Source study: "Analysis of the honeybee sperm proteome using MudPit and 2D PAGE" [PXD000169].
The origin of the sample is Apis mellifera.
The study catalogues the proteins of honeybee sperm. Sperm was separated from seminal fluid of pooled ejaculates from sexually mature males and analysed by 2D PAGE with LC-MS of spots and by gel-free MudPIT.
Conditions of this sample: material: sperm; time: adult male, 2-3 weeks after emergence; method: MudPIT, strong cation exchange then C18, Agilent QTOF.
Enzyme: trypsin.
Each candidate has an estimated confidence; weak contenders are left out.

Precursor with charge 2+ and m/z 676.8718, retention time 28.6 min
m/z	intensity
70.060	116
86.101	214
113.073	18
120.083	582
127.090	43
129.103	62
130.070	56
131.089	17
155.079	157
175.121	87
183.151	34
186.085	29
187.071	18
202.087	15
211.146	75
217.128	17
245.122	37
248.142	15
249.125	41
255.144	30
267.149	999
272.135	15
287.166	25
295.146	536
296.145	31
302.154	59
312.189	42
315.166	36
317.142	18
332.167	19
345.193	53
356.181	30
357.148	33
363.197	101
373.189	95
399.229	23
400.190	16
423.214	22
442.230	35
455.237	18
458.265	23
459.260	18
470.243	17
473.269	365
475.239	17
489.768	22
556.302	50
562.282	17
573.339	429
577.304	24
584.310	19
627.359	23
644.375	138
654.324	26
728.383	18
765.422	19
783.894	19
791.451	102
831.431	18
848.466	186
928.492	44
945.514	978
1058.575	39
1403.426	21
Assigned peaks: y1 175.121; y3 363.197; y5 573.339; y6 644.375; y7 791.451; y8 848.466; y9 945.514; y9++ 473.269; y10 1058.575; b2 295.146; b5 562.282; y2-NH3 245.122; y3-H2O 345.193; y4-H2O 458.265; y4-NH3 459.260; y5-NH3 556.302; y6-NH3 627.359; y8-NH3 831.431; y9-NH3 928.492; a2 267.149; internal-PG-CO 127.090; internal-PG 155.079; internal-IP-CO 183.151; internal-IP 211.146; internal-PGF 302.154; internal-PLT 312.189; internal-PGFA 373.189; internal-PLTS 399.229; internal-PGFAP 470.243; imm(F) 120.083; b2 M+1 296.145
Interpretation: FFIPGFAPLTSR (confident)
PTMs: none
Elemental formula: C67H97N15O15
Theoretical neutral mass: 1351.7289 Da
Mass error: +0.1 ppm
Intensity explained: 83%
Cleavages seen: 8 of 11
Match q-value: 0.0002
Species: Apis mellifera
Cleavage: one end was not made by the enzyme
Order taken from the database: P8-L9, T10-S11